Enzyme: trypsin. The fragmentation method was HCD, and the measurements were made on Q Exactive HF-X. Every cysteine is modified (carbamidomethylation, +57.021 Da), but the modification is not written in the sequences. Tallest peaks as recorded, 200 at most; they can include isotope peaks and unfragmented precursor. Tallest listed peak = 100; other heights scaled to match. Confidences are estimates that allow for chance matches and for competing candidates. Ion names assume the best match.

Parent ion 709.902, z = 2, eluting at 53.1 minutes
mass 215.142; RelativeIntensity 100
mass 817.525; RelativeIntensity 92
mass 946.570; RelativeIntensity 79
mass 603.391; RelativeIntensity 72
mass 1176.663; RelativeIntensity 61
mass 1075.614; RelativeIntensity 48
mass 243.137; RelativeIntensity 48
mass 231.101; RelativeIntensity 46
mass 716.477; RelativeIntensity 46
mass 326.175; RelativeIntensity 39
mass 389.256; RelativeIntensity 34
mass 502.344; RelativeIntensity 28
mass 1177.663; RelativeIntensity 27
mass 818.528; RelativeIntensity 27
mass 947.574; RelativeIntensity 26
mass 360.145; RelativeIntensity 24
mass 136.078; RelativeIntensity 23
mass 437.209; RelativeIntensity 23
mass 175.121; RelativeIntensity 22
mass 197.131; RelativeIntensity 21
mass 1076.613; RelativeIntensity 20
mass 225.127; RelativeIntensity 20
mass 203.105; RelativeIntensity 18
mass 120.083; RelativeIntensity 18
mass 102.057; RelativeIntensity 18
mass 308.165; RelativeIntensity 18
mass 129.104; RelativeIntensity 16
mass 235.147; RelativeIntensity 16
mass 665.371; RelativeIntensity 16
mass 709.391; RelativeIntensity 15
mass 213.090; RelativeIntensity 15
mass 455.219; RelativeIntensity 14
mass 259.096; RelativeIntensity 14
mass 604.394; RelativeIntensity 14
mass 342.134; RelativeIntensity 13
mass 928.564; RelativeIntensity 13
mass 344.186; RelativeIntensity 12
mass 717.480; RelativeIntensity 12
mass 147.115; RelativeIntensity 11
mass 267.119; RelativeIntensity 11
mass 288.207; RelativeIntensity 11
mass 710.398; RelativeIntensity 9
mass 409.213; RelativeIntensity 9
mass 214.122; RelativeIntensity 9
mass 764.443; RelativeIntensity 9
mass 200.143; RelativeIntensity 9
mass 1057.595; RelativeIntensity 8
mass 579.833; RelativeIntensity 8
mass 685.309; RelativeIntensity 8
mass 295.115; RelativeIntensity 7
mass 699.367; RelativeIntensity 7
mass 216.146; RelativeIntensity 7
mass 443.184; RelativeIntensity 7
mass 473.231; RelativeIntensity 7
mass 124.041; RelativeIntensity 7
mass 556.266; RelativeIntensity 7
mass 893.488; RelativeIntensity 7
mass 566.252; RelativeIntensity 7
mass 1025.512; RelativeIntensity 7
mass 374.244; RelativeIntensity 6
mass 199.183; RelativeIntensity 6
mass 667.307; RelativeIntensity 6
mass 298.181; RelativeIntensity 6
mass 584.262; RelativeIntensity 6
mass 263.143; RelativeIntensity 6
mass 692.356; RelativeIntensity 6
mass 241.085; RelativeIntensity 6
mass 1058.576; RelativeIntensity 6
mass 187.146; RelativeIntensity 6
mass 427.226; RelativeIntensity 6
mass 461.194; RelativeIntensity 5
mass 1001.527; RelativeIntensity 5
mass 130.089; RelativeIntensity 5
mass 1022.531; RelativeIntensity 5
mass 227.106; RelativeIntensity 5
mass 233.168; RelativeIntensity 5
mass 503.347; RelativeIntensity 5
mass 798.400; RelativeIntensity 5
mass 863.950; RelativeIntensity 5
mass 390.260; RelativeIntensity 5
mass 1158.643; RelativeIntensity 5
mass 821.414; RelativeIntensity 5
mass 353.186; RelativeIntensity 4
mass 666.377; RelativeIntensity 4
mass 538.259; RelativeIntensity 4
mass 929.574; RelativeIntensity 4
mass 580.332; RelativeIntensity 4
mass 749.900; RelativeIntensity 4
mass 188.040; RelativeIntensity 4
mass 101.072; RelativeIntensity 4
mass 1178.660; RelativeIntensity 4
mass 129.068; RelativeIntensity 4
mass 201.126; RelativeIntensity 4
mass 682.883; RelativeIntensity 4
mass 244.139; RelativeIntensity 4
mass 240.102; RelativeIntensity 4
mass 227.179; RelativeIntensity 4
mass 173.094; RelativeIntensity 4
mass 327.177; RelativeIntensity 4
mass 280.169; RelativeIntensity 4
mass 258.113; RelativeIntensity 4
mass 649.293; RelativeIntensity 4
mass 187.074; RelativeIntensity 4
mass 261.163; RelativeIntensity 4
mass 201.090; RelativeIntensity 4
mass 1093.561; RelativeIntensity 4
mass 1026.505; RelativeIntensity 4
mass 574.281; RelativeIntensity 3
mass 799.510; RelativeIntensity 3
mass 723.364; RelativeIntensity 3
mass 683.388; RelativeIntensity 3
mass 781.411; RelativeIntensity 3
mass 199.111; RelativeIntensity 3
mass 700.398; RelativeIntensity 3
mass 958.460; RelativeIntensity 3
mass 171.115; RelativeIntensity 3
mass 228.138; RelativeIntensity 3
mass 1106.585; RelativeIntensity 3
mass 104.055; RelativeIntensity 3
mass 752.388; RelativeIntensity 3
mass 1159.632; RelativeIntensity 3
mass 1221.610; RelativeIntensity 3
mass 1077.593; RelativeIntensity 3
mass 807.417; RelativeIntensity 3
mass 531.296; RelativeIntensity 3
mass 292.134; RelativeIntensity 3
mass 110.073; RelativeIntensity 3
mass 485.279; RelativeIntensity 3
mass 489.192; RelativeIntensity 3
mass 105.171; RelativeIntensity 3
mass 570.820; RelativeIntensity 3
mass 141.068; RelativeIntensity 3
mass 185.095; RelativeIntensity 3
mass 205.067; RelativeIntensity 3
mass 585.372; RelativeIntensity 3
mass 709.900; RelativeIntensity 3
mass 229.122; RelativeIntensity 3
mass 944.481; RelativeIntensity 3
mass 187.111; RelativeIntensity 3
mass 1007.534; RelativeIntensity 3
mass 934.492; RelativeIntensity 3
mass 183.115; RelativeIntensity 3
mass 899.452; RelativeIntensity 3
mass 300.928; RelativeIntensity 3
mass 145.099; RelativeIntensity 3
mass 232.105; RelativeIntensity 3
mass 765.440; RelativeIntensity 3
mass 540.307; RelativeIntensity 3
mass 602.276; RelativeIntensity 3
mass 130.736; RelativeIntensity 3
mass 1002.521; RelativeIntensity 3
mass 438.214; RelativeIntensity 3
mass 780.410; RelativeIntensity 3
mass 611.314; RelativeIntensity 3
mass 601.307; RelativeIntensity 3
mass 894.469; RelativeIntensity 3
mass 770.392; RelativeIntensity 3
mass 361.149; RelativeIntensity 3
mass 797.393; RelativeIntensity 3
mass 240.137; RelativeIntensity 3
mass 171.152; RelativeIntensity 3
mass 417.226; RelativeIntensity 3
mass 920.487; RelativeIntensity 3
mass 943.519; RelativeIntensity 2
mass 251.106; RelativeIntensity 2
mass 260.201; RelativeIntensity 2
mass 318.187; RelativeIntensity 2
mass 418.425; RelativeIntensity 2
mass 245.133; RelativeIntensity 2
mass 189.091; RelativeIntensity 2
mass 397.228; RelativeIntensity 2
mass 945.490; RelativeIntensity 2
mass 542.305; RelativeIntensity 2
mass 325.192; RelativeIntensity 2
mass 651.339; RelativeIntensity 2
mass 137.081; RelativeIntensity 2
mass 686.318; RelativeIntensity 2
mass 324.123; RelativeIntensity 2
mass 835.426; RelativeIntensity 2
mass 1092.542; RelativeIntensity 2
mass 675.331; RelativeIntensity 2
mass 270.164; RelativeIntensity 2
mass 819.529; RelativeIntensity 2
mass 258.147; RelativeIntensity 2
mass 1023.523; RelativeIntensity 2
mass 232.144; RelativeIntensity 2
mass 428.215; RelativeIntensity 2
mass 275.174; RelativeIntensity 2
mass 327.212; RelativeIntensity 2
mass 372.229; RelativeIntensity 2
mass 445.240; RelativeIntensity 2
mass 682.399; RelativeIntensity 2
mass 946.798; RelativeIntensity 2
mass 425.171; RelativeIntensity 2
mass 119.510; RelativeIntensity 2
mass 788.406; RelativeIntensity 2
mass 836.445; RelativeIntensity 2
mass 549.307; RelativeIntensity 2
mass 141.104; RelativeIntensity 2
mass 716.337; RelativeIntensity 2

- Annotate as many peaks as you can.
    102.06 a1+
  175.12 y1+
  203.11 int TE-CO
  213.09 int TE-H2O
  215.14 a2+
  216.15 a2+ M+1
  225.13 b2-H2O+
  231.10 int TE
  232.11 int TE M+1
  241.09 int EE-H2O
  243.14 b2+
  244.14 b2+ M+1
  259.10 int EE
  288.21 y2+
  326.18 b3-H2O+
  327.18 b3-H2O+ M+1
  342.13 int TEE-H2O
  344.19 b3+
  360.15 int TEE
  361.15 int TEE M+1
  372.23 y3-NH3+
  389.26 y3+
  390.26 y3+ M+1
  455.22 b4-H2O+
  461.19 int TEET
  473.23 b4+
  502.34 y4+
  503.35 y4+ M+1
  574.28 a5+
  579.83 y10-H2O++
  580.33 y10-H2O++ M+1
  584.26 b5-H2O+
  602.28 b5+
  603.39 y5+
  604.39 y5+ M+1
  685.31 b6-H2O+
  686.32 b6-H2O+ M+1
  709.90 p++
  716.48 y6+
  717.48 y6+ M+1
  798.40 b7-H2O+
  799.51 y7-H2O+
  817.53 y7+
  818.53 y7+ M+1
  819.53 y7+ M+2
  899.45 b8-H2O+
  928.56 y8-H2O+
  929.57 y8-H2O+ M+1
  946.57 y8+
  947.57 y8+ M+1
  1057.60 y9-H2O+
  1075.61 y9+
  1076.61 y9+ M+1
  1158.64 y10-H2O+
  1159.63 y10-NH3+
  1176.66 y10+
  1177.66 y10+ M+1
  1178.66 y10+ M+2

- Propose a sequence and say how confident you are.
  ELTEETLTLTIR [0.99]
Probably mixed in: VYTDKVDITAEEVYQNLK (3+), giving y1+ 147.12, y2+ 260.20, b2+ 263.14, y3+ 374.24, y5+ 665.37, y6+ 764.44, b7+ 821.41, y7+ 893.49, y8+ 1022.53, y9+ 1093.56, b10+ 1106.59